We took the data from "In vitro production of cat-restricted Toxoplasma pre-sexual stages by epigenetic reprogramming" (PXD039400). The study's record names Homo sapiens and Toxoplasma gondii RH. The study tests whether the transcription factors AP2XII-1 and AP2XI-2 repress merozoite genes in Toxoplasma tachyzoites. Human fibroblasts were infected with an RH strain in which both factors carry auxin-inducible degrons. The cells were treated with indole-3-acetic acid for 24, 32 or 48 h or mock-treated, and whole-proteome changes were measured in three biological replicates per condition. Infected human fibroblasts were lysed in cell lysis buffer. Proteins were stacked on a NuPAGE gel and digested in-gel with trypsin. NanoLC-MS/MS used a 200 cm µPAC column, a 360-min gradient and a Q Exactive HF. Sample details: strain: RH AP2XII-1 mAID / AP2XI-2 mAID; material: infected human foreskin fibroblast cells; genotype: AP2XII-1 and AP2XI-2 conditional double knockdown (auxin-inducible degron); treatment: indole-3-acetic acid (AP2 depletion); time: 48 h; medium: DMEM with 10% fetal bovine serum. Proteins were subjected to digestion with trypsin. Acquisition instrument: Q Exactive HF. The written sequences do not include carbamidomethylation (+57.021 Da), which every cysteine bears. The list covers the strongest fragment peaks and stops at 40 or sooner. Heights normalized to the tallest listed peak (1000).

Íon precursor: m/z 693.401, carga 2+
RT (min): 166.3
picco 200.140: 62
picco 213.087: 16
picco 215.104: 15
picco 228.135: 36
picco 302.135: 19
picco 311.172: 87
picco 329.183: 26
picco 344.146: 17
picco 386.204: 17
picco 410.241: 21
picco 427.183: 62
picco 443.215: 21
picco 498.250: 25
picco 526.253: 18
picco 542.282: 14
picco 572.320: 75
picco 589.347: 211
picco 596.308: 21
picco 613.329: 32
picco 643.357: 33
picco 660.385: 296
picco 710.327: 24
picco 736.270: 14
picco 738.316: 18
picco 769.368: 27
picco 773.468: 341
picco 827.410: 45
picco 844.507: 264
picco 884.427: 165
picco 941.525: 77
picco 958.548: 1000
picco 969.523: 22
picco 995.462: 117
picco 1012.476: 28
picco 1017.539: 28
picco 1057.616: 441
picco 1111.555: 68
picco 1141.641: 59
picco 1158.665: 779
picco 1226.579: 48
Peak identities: 200.140 = a2; 228.135 = b2; 311.172 = b3-H2O; 329.183 = b3; 386.204 = int TVNA; 410.241 = b4-H2O; 572.320 = y5-NH3; 589.347 = y5; 596.308 = b6-NH3; 613.329 = b6; 643.357 = y6-NH3; 660.385 = y6; 773.468 = y7; 844.507 = y8; 941.525 = y9-NH3; 958.548 = y9; 1057.616 = y10; 1141.641 = y11-NH3; 1158.665 = y11
Putative peptide: NITVNAIAPGFIR, 99%
Mods: none | Calculated monoisotopic mass: 1384.7827 Da | Matched intensity: 83% | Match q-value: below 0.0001 | Protein match: 3-oxoacyl-[acyl-carrier-protein] reductase (BN1205_006670, B6KU18) | Location: 303-315 | Residues the ladder does not order: N1-I2, P9-R13